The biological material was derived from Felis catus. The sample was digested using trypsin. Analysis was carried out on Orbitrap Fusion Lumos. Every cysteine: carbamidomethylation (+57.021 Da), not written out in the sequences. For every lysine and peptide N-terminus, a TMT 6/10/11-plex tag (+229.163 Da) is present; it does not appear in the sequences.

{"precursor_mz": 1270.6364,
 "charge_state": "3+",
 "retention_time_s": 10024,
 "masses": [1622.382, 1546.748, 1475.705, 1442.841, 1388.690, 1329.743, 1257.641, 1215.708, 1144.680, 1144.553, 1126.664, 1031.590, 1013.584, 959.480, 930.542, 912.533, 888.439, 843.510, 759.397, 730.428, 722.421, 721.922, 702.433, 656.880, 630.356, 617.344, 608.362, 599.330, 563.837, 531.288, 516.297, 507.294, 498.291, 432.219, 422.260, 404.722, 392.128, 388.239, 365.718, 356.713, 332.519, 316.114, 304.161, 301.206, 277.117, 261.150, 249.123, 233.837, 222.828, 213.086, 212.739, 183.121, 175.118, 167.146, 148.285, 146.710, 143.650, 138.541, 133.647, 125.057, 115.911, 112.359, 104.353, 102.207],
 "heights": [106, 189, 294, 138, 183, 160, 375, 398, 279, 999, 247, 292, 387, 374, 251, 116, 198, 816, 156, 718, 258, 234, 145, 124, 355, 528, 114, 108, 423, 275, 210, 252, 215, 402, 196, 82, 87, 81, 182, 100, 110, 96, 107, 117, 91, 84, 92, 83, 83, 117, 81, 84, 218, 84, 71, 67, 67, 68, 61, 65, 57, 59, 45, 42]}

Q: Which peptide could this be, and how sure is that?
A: ASGATILSTLANLEGEETFEASMLGQAEEVVQER (secure)

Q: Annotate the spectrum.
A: 175.118 (y1), 249.123 (internal TF), 277.117 (internal FE), 301.206 (b1), 304.161 (y2), 316.114 (internal EGE), 388.239 (b2), 432.219 (y3), 498.291 (b4-H2O), 516.297 (b4), 531.288 (y4), 599.330 (b5-H2O), 617.344 (b5), 630.356 (y5), 702.433 (a6), 730.428 (b6), 759.397 (y6), 843.510 (b7), 888.439 (y7), 912.533 (b8-H2O), 930.542 (b8), 959.480 (y8), 1013.584 (b9-H2O), 1031.590 (b9), 1126.664 (b10-H2O), 1144.553 (y10), 1144.680 (b10), 1215.708 (b11), 1257.641 (y11), 1329.743 (b12), 1388.690 (y12), 1442.841 (b13), 1475.705 (y13), 1546.748 (y14)

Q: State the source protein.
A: T-complex protein 1 subunit alpha (TCP1, A0ABI7Z4U7), residues 336 to 369.

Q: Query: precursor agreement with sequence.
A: Theoretical m/z = 1270.6366, thus error = -0.2 ppm.

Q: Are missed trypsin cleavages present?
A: Missed sites: 0.

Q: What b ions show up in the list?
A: b1, b2, b4, b5, b6, b7, b8, b9, b10, b11, b12 and b13.